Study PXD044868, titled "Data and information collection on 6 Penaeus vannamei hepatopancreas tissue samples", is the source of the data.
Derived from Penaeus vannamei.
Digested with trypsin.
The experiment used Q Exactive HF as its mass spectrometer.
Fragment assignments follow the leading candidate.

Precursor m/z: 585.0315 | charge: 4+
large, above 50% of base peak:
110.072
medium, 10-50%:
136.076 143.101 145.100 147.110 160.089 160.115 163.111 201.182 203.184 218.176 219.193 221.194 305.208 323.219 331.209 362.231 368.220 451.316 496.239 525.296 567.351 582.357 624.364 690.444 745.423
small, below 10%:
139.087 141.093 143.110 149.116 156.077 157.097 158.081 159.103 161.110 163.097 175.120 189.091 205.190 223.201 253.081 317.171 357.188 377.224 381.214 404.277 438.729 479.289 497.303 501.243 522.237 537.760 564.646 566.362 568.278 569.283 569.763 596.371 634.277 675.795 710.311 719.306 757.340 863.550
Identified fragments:
| m/z | ion |
|---|---|
| 451.316 | y1 +K(itraq8) |
| 582.357 | y2 +M |
| 745.423 | y3 +Y |
| 362.231 | b1 +(itraq8)-G |
| 525.296 | b2 +Y |
| 624.364 | b3 +V |
| 381.214 | b4 2+ +H |
| 438.729 | b5 2+ +D |
| 496.239 | b6 2+ +D |
| 569.763 | b7 2+ +M(ox) |
| 634.277 | b8 2+ +E |
| 675.795 | b9-H2O 2+ |
| 719.306 | b10-H2O 2+ |
| 497.303 | a2 |
| 596.371 | a3 |
| 110.072 | immonium H |
| 136.076 | immonium Y |
Candidate peptides:
  (itraq8)-GYVHDDM(ox)ETSHYMK(itraq8) (confidence 99%)
PTMs: an iTRAQ 8-plex tag on the N-terminus, oxidation on M7 and an iTRAQ 8-plex tag on K14
Molecular formula: C87[13C]14H153N25[15N]2O32S2
Mass error: -2.5 ppm
Explained intensity: 40%
Backbone bonds with an ion: 11 of 13
Residues the ladder does not order: T9-H11